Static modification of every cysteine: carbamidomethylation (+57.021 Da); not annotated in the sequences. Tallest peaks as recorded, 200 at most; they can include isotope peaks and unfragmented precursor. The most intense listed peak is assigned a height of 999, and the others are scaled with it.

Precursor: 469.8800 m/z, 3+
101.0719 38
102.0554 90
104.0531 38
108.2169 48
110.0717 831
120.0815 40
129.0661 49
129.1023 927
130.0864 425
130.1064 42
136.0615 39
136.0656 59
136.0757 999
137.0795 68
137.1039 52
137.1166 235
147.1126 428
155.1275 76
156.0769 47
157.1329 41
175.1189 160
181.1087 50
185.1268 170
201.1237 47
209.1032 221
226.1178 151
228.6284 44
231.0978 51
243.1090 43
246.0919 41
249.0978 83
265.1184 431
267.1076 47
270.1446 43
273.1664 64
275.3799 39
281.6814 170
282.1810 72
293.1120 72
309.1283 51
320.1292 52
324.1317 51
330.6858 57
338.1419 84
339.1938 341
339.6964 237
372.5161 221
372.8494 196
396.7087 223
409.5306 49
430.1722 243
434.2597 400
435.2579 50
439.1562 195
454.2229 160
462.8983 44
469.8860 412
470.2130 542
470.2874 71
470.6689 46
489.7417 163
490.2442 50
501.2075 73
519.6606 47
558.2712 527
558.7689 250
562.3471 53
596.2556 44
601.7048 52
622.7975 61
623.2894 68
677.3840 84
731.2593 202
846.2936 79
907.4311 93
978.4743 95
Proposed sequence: YEHAN[Deamidated]DDKSSLK (prob. 90%)
Modified residues: deamidation on N5
Formula: C59H90N16O24
Error: -9.4 ppm
Bond coverage: 9 of 11
Protein's organism: Homo sapiens
Identified fragments: imm Y (136.0757) | y1-H2O (129.1023) | imm H (110.0717) | y10 2+ (558.2712) | a2 (265.1184) | y1 (147.1126) | y1-NH3 (130.0864) | p 3+ (469.8860) | y4 (434.2597) | y6 2+ (339.1938) | y10 2+ isotope (558.7689) | b3 (430.1722) | y6 2+ isotope (339.6964) | y7 2+ (396.7087) | int HA (209.1032) | y10 3+ (372.5161) | b6 (731.2593) | y10 3+ isotope (372.8494) | int HAN[Deamidated]D (439.1562) | y5 2+ (281.6814) | y9 2+ (489.7417) | y8 2+ (454.2229) | y9 (978.4743) | y8 (907.4311) | imm E (102.0554) | y6 (677.3840) | int EH-H2O (249.0978) | b7 (846.2936) | b4 (501.2075) | y5 2+ isotope (282.1810) | b2 (293.1120) | imm Y isotope (137.0795) | y5-NH3 2+ (273.1664) | y11 2+ (622.7975) | y6-NH3 2+ (330.6858) | y5 (562.3471) | int HAN[Deamidated] (324.1317) | y9 2+ isotope (490.2442) | int HA-CO (181.1087) | int EH (267.1076) | int SL (201.1237) | y1-H2O isotope (130.1064)

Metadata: organism=Homo sapiens. Experimental condition: material: prostate tissue, FFPE radical prostatectomy; method: Super-SILAC spike-in standard, Q Exactive; extract: whole cell protein extract, FASP digest, SAX fractionation. The proteins underwent trypsin digestion. The method of fragmentation was HCD.